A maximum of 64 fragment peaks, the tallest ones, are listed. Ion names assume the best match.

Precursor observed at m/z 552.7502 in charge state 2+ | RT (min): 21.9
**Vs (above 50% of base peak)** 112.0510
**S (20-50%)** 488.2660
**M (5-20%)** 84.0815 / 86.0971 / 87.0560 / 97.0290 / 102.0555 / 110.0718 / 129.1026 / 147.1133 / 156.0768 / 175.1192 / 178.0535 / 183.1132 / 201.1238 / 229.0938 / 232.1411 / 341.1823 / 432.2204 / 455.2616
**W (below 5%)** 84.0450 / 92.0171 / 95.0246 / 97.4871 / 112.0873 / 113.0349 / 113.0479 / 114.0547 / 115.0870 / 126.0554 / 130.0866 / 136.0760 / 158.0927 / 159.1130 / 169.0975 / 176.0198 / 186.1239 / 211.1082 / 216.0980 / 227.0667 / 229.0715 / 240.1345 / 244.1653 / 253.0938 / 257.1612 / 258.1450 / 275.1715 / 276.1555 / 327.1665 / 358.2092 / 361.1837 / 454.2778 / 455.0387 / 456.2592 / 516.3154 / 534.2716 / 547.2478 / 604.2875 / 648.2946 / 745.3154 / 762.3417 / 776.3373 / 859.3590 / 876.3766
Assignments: 175.1192 -> y1 +R, 232.1411 -> y2 +G, 361.1837 -> y3 +E, 432.2204 -> y4 +A, 547.2478 -> y5 +D, 648.2946 -> y6 +T, 762.3417 -> y7 +N, 876.3766 -> y8 +N, 158.0927 -> y1-17, 745.3154 -> y7-17, 859.3590 -> y8-17, 211.1082 -> b2-18, 102.0555 -> a1, 201.1238 -> a2, 84.0450 -> imm E-18, 87.0560 -> imm N, 112.0873 -> imm R-17
Suggested sequence: EVNNTDAEGR
Assignment confidence: 99%
Chemical formula: C42H69N15O20; Matched intensity: 21%; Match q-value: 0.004; Precursor neutral mass: 1103.486 Da; Order not shown by the fragments: E1-V2

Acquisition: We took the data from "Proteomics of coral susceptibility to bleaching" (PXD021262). The sample: organism: Montipora capitata; material: coral tissue and skeletal matrix. Enzyme used for proteolysis: trypsin. The measurements used Q Exactive as the mass spectrometer and HCD for fragmentation.